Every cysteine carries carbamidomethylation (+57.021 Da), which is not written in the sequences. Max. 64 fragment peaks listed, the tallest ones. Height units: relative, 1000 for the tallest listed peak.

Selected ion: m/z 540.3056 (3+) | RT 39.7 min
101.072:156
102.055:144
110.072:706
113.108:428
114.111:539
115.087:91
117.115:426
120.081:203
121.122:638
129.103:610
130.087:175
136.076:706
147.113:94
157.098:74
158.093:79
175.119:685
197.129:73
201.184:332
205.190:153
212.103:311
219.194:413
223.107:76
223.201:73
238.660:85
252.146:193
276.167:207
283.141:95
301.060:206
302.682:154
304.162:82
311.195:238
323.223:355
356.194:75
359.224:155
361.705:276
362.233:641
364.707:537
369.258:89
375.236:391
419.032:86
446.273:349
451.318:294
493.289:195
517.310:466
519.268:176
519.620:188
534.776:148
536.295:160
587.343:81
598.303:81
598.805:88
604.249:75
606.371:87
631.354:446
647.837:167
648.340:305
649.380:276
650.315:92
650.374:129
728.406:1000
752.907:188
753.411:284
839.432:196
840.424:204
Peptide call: LQ[Deamidated]HRLIEPNAAVTR
Estimated confidence: confident, 98%
Not ruled out: none found
PTMs: deamidation on Q2 | Calculated monoisotopic mass: 1617.8951 Da | Error: -0.1 ppm | Share of listed intensity explained: 39% | Cleavages seen: 10 of 13 | Protein: 4-hydroxy-2-oxoglutarate aldolase, mitochondrial (HOGA1, Q86XE5) | Protein's organism: Homo sapiens | Measured neutral mass: 1617.895 Da | Order not shown by the fragments: Q2-R4, I6-E7
Fragment assignments: 175.119 (y1); 276.167 (y2); 375.236 (y3); 446.273 (y4); 517.310 (y5); 631.354 (y6); 728.406 (y7); 364.707 (y7++); 753.411 (y13++); 536.295 (b4); 649.380 (b5); 158.093 (y1-NH3); 356.194 (y7-NH3++); 839.432 (y8-H2O); 840.424 (y8-NH3); 519.268 (b4-NH3); 283.141 (internal PNA); 102.055 (immonium E); 110.072 (immonium H)

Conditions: Sample organism: Homo sapiens. Sample details: material: kidney tissue; method: LC-MS/MS, Q Exactive HF. Protease for the digest: trypsin. The experiment used HCD for fragmentation.